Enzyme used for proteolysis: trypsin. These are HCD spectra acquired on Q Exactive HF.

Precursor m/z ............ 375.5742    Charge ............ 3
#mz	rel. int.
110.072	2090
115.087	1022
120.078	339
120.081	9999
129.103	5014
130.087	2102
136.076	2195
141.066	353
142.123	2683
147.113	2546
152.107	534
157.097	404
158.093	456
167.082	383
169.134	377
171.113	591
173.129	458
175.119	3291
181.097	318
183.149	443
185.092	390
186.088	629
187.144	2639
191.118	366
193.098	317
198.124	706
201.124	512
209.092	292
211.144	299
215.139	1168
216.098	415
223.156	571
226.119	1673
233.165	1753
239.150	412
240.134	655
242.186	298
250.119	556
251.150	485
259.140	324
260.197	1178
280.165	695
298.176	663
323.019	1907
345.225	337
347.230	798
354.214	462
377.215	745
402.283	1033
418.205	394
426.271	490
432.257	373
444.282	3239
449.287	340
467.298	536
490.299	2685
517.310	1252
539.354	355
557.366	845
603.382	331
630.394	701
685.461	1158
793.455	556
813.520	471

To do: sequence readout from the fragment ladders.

Precursor m/z 375.5742 at 3+ works out to 1123.701 Da neutral mass.

y ions: C-terminus first, starting mass water plus a proton (19.018):
y1 147.113: +128.095 = K
y2 260.197: +113.084 = L/I
y3 347.230: +87.033 = S
y4 444.282: +97.052 = P
y5 557.366: +113.084 = L/I
y6 685.461: +128.095 = K
y7 813.520: +128.059 = Q
MH+ exceeds the last y ion by 311.19, corresponding to unidentified residues

Together the steps give <gap 311.19>QKLPSLK, with each open stretch written as its mass. L = Leu or Ile.

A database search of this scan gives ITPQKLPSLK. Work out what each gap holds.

311.19: ITP, 311.185 by calculation
Whole peptide: calculated 1123.696 Da, measured 1123.701.

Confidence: 99%
Ion assignments: 129.10 [y1-H2O], 130.09 [y1-NH3], 147.11 [y1], 187.14 [a2], 215.14 [b2], 242.19 [y2-H2O], 260.20 [y2], 280.17 [int(LPS-H2O)], 298.18 [int(LPS)], 347.23 [y3], 354.21 [int(PQK)], 426.27 [y4-H2O], 444.28 [y4], 467.30 [int(PQKL)], 539.35 [y5-H2O], 557.37 [y5], 685.46 [y6], 813.52 [y7]